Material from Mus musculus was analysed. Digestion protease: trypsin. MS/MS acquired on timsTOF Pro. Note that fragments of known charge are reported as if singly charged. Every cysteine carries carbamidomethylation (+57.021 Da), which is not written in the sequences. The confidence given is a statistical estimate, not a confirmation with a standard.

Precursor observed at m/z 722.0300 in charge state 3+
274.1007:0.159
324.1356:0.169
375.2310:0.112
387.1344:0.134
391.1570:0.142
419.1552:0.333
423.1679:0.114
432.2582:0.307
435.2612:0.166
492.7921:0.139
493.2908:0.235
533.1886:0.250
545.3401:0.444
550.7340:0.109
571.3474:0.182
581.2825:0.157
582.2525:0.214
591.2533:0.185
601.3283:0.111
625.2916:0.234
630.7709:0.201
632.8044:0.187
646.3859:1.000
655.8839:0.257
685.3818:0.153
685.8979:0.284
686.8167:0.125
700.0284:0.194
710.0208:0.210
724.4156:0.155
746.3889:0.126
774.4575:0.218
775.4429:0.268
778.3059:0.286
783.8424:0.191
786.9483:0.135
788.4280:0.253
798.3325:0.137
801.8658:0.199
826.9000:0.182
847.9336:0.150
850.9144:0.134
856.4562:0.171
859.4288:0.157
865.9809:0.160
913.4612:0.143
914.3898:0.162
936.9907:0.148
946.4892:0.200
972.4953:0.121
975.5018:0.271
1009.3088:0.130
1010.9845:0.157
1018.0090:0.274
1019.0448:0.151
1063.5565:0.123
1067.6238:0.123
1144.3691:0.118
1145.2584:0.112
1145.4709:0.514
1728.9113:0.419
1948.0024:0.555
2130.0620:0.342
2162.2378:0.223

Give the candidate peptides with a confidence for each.
#1 ESGYNMIHFTPLQTLGLSR (confidence 99%)

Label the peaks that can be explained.
274.1007: b3, 375.2310: y3, 419.1552: b4-H2O, 432.2582: y4, 435.2612: y8-H2O 2+, 492.7921: y9 2+, 533.1886: b5-H2O, 545.3401: y5, 582.2525: b10-NH3 2+, 630.7709: b11-NH3 2+, 646.3859: y6, 685.3818: y12 2+, 686.8167: b12-H2O 2+, 774.4575: y7, 778.3059: b7-NH3, 801.8658: b14-NH3 2+, 914.3898: b8-H2O, 936.9907: y16-H2O 2+, 1018.0090: y18 2+, 1067.6238: y10-H2O, 1948.0024: y17